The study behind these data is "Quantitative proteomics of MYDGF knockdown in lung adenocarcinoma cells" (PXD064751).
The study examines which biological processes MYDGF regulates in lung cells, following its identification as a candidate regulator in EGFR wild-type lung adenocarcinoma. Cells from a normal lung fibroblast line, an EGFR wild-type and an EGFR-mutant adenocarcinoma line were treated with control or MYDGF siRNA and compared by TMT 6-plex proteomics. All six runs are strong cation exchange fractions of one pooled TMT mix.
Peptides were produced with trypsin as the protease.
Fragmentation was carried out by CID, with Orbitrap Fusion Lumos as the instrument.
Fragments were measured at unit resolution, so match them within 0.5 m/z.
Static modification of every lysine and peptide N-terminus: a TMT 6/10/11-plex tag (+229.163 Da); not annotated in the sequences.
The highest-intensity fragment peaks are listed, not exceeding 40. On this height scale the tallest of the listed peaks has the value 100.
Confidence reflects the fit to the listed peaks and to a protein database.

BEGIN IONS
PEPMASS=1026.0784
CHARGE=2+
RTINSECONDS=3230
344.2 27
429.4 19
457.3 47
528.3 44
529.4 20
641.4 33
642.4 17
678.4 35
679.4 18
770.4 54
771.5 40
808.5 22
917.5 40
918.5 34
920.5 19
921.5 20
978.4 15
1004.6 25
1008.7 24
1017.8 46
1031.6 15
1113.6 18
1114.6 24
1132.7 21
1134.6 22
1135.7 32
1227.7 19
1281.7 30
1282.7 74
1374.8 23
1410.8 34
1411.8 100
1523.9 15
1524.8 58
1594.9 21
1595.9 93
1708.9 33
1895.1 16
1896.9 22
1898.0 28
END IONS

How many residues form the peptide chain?
A total of 15 residues.

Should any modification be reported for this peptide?
Negative.

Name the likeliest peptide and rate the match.
NIAIEFLTLENEIFR, confident

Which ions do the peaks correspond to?
b5 = 770.4, b2 = 457.3, b3 = 528.3, b6 = 917.5, y5 = 678.4, y11 = 1410.8, b4 = 641.4, y10 = 1281.7, b1 = 344.2, y8-NH3 = 1004.6, b8-NH3 = 1114.6, y9 = 1134.6, y13 = 1594.9, b3 iso1 = 529.4, b9-NH3 = 1227.7, a2 = 429.4, y7 = 920.5, y5 iso1 = 679.4, b8-H2O = 1113.6, b4 iso1 = 642.4, y12 = 1523.9

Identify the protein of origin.
Structural maintenance of chromosomes protein 4 (SMC4, Q9NTJ3), residues 303 to 317.

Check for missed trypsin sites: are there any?
There are none.

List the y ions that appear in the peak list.
y5, y7, y9, y10, y11, y12 and y13.